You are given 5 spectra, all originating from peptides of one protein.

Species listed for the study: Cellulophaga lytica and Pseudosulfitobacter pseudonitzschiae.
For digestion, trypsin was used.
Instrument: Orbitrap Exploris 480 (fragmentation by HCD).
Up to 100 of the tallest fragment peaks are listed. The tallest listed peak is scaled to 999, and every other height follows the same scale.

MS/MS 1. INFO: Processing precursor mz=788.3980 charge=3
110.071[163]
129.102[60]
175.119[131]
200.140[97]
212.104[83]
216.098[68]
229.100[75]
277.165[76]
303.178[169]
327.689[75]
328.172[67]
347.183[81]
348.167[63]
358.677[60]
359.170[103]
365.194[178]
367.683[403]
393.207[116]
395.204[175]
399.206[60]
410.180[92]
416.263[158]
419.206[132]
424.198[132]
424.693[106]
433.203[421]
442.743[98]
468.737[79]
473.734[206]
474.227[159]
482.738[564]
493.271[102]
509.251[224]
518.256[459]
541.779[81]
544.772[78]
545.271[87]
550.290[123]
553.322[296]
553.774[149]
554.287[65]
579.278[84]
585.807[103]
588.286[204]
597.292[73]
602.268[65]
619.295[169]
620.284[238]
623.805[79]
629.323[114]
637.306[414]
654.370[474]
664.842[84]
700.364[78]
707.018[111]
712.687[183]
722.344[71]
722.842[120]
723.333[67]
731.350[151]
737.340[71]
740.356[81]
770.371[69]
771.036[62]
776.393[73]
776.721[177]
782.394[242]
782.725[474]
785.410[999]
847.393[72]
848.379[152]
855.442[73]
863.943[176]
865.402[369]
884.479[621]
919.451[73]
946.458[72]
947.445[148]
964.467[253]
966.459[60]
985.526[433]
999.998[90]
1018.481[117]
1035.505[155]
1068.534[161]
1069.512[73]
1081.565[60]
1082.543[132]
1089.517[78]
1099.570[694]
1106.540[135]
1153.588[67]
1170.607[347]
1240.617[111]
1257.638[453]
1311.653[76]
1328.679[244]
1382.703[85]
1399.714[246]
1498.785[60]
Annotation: y1 (175.119), y2 (303.178), y3 (416.263), y4 (553.322), y4(2+) (277.165), y5 (654.370), y5(2+) (327.689), y6 (785.410), y6(2+) (393.207), y7 (884.479), y7(2+) (442.743), y8 (985.526), y8(2+) (493.271), y9 (1099.570), y9(2+) (550.290), y10 (1170.607), y10(2+) (585.807), y11 (1257.638), y11(2+) (629.323), y12 (1328.679), y12(2+) (664.842), y13 (1399.714), y13(2+) (700.364), y14 (1498.785), y16(2+) (863.943), y19(2+) (999.998), y20(2+) (1068.534), y20(3+) (712.687), b3 (365.194), b5 (509.251), b6 (637.306), b7(2+) (367.683), b8 (865.402), b8(2+) (433.203), b9 (964.467), b9(2+) (482.738), b10 (1035.505), b10(2+) (518.256), b11 (1106.540), b11(2+) (553.774), b12(2+) (597.292), b15(2+) (740.356), y9-H2O (1081.565), y9-NH3 (1082.543), y9-NH3(2+) (541.779), y10-NH3 (1153.588), y11-NH3 (1240.617), y12-NH3 (1311.653), y17-NH3(2+) (919.451), b3-H2O (347.183), b3-NH3 (348.167), b6-H2O (619.295), b6-NH3 (620.284), b7-H2O(2+) (358.677), b7-NH3(2+) (359.170), b8-H2O (847.393), b8-NH3 (848.379), b8-H2O(2+) (424.198), b8-NH3(2+) (424.693), b9-H2O (946.458), b9-NH3 (947.445), b9-H2O(2+) (473.734), b9-NH3(2+) (474.227), b10-NH3 (1018.481), b11-NH3 (1089.517), b11-H2O(2+) (544.772), b12-H2O(2+) (588.286), b13-H2O(2+) (623.805), b15-H2O(2+) (731.350), a2 (200.140), precursor-H2O(3+) (782.394), precursor-NH3(3+) (782.725), internal SQ (216.098), internal PM (229.100), internal PMV (328.172), internal PMVA (399.206), internal HGSQ (410.180), H immonium (110.071), b11-H2O(2+) M+1 (545.271)
Candidate: QVHGSQPMVAASANTVMTHIQR - 99%

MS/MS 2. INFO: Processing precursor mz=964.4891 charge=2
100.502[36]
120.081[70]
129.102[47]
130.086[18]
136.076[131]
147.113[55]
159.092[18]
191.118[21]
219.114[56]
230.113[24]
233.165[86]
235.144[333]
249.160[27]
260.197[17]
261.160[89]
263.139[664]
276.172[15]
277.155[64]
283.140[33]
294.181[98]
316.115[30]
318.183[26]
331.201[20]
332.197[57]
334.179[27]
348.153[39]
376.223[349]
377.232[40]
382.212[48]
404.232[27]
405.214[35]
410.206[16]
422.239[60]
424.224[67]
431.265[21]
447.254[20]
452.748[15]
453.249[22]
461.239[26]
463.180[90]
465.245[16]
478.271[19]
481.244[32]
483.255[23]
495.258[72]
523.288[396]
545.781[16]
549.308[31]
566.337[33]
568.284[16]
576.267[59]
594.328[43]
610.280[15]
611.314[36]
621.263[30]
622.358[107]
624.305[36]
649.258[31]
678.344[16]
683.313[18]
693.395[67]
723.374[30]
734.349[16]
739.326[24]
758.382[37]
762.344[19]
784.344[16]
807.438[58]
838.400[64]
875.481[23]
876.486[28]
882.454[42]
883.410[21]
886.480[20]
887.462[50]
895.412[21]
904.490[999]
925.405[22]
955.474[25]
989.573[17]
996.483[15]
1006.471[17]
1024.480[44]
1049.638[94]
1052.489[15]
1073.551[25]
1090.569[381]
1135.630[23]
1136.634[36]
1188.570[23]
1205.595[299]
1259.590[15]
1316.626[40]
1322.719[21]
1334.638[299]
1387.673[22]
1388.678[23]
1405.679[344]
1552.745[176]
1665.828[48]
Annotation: y1 (147.113), y2 (294.181), y3 (422.239), y5 (622.358), y6 (693.395), y7 (807.438), y8 (904.490), y8(2+) (452.748), y9 (1090.569), y10 (1205.595), y11 (1334.638), y13 (1552.745), y14 (1665.828), b2 (263.139), b3 (376.223), b4 (523.288), b5 (594.328), b6 (723.374), b7 (838.400), b8 (1024.480), b12 (1405.679), y1-H2O (129.102), y1-NH3 (130.086), y2-H2O (276.172), y2-NH3 (277.155), y3-H2O (404.232), y3-NH3 (405.214), y8-H2O (886.480), y8-NH3 (887.462), y9-NH3 (1073.551), y10-NH3 (1188.570), y11-H2O (1316.626), b8-H2O (1006.471), b12-H2O (1387.673), a2 (235.144), a5 (566.337), a8 (996.483), precursor-H2O(2+) (955.474), internal FA-CO (191.118), internal FA (219.114), internal TQ (230.113), internal LF-CO (233.165), internal LF (261.160), internal PNA (283.140), internal AED (316.115), internal LFA (332.197), internal FAE (348.153), internal YLF (424.224), internal LFAE (461.239), internal FAED (463.180), internal PNAVT (483.255), internal YLFA (495.258), internal PNAVTQ (611.314), F immonium (120.081), Y immonium (136.076), W immonium (159.092), b12-H2O M+1 (1388.678)
Candidate: VYLFAEDWPNAVTQFK - 99%

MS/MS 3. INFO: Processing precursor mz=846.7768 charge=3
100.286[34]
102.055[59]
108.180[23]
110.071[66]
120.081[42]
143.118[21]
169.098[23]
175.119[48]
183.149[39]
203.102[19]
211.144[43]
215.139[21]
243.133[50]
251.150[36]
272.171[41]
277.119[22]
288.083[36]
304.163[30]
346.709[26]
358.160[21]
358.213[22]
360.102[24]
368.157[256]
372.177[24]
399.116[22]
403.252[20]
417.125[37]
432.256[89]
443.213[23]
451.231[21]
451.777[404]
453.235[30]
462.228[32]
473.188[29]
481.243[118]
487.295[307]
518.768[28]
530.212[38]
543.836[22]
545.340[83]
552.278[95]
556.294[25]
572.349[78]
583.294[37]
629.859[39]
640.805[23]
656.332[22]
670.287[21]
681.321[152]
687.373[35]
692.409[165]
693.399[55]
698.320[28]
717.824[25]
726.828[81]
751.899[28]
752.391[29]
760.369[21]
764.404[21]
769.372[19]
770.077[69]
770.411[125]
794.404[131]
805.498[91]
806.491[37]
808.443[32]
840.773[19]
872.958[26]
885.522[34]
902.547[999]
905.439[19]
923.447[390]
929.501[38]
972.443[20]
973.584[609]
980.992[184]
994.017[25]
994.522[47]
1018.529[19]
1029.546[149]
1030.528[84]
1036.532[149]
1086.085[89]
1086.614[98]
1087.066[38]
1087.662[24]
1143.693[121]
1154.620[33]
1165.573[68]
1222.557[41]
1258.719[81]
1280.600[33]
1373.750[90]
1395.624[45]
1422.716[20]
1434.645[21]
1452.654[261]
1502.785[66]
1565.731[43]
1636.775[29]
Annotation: y1 (175.119), y2 (304.163), y3 (432.256), y4 (545.340), y5 (692.409), y5(2+) (346.709), y6 (805.498), y6(2+) (403.252), y7 (902.547), y7(2+) (451.777), y8 (973.584), y8(2+) (487.295), y9(2+) (543.836), y10 (1143.693), y10(2+) (572.349), y11 (1258.719), y11(2+) (629.859), y12 (1373.750), y12(2+) (687.373), y13 (1502.785), y13(2+) (751.899), y14(2+) (808.443), y15(2+) (872.958), y16(2+) (929.501), y17(2+) (994.017), y18(2+) (1029.546), y19(2+) (1086.085), y20(2+) (1154.620), y20(3+) (770.077), b3 (368.157), b4 (481.243), b5 (552.278), b6 (681.321), b7 (794.404), b8 (923.447), b8(2+) (462.228), b9 (1036.532), b9(2+) (518.768), b10 (1165.573), b10(2+) (583.294), b11 (1280.600), b11(2+) (640.805), b12 (1395.624), b12(2+) (698.320), b13 (1452.654), b13(2+) (726.828), b14 (1565.731), b15 (1636.775), y7-NH3 (885.522), b8-H2O (905.439), b9-H2O (1018.529), b13-H2O (1434.645), b13-H2O(2+) (717.824), a2 (203.102), precursor-H2O(3+) (840.773), internal AP (169.098), internal PL-CO (183.149), internal PL (211.144), internal EL-CO (215.139), internal EL (243.133), internal HL (251.150), internal DDG (288.083), internal IED (358.160), internal PLF (358.213), internal EDD (360.102), internal ELE (372.177), internal EDDG (417.125), internal AELE (443.213), internal EHLA (451.231), internal IEDD (473.188), E immonium (102.055), H immonium (110.071), F immonium (120.081), y20(3+) M+1 (770.411), y17(2+) M+1 (994.522)
Candidate: TEHLAELEIEDDGIAPLFIKER - 99%

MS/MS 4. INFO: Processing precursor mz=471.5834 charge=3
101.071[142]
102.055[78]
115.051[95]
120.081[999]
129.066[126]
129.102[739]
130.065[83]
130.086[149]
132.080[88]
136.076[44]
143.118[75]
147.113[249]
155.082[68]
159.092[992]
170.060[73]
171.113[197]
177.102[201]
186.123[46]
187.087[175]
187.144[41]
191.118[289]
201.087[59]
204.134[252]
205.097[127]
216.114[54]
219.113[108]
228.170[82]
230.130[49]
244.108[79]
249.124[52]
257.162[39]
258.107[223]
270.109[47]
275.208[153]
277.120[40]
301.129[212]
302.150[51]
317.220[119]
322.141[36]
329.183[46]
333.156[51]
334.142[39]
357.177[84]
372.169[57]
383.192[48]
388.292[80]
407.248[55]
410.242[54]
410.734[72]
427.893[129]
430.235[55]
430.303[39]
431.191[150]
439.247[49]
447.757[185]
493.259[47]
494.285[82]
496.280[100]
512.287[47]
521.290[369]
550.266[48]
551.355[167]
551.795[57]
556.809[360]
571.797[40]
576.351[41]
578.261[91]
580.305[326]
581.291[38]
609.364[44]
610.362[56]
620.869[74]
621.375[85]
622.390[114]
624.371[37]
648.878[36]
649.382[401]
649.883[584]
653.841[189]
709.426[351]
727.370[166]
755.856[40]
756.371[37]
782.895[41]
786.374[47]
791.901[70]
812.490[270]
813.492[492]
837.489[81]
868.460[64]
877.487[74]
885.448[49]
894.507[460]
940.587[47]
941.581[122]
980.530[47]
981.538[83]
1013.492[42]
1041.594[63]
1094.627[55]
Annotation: y1 (147.113), y2 (275.208), y3 (388.292), y4 (551.355), y5 (622.390), y6 (709.426), y7 (837.489), y8 (894.507), y8(2+) (447.757), y9(2+) (521.290), y10(2+) (556.809), b2 (115.051), b3 (301.129), b4 (372.169), y1-H2O (129.102), y1-NH3 (130.086), y7-H2O(2+) (410.242), y7-NH3(2+) (410.734), y8-NH3 (877.487), y8-NH3(2+) (439.247), y9-H2O(2+) (512.287), internal SAY (322.141), internal FGQ (333.156), Q immonium (101.071), F immonium (120.081), Y immonium (136.076), W immonium (159.092)
Candidate: GGWAFGQSAYIKK - 99%
Probably co-isolated: IGAEVKPGDILIGK, 3+, precursor 470.62. Ions: b2 (171.113), y2 (204.134), y3 (317.220), y4 (430.303), y8 (812.490), y9 (940.587)

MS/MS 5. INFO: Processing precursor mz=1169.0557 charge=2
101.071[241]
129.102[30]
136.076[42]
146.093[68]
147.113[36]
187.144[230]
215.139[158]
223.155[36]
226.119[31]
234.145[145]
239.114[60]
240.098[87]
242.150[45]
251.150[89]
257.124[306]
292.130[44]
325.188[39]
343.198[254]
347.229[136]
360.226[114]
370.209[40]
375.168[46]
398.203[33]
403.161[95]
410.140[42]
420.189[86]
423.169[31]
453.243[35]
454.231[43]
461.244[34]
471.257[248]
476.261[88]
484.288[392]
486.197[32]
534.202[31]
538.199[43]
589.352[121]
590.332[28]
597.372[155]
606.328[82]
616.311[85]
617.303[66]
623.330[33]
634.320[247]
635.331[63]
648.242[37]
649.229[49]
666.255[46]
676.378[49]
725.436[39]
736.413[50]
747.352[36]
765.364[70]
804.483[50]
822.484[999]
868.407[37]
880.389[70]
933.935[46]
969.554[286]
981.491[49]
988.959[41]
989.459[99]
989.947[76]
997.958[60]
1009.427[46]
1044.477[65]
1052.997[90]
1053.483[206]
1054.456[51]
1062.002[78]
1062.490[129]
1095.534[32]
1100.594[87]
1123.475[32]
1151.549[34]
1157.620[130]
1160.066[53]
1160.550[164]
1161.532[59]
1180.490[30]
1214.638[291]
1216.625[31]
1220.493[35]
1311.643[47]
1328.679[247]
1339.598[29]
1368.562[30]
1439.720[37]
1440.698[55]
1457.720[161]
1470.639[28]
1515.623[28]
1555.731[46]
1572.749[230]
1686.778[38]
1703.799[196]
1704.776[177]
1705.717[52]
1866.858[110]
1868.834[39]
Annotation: y1 (147.113), y2 (234.145), y3 (347.229), y4 (484.288), y5 (597.372), y6 (725.436), y7 (822.484), y8 (969.554), y9 (1100.594), y10 (1157.620), y11 (1214.638), y12 (1328.679), y13 (1457.720), y14 (1572.749), y15 (1703.799), y16 (1866.858), y16(2+) (933.935), y17(2+) (997.958), b2 (215.139), b3 (343.198), b4 (471.257), b5 (634.320), b6 (765.364), b7 (880.389), b8 (1009.427), b9 (1123.475), b10 (1180.490), b12 (1368.562), b13 (1515.623), y1-H2O (129.102), y12-NH3 (1311.643), y13-H2O (1439.720), y13-NH3 (1440.698), y14-NH3 (1555.731), y15-NH3 (1686.778), y17-H2O(2+) (988.959), y18-NH3(2+) (1053.483), b3-H2O (325.188), b4-H2O (453.243), b4-NH3 (454.231), b5-H2O (616.311), b6-H2O (747.352), b11-NH3 (1220.493), a2 (187.144), a5 (606.328), precursor-NH3(2+) (1160.550), internal LH-CO (223.155), internal PQ (226.119), internal LQ (242.150), internal LH (251.150), internal QQ (257.124), internal QY (292.130), internal LQQ (370.209), internal YMD (410.140), internal QQY (420.189), internal QYM (423.169), internal PQLH (476.261), internal QYMD (538.199), internal PQLHIS (676.378), Q immonium (101.071), Y immonium (136.076)
Candidate: TLQQYMDENGGMFPQLHISK - 99%

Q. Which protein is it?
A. RagB/SusD domain-containing protein (Celly_2490, F0RI26, Cellulophaga lytica).

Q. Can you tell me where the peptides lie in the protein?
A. VYLFAEDWPNAVTQFK (224-239), GGWAFGQSAYIKK (368-380), TLQQYMDENGGMFPQLHISK (441-460), QVHGSQPMVAASANTVMTHIQR (461-482), TEHLAELEIEDDGIAPLFIKER (520-541).

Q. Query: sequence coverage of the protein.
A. The coverage comes to 93 of 576 residues, or 16%.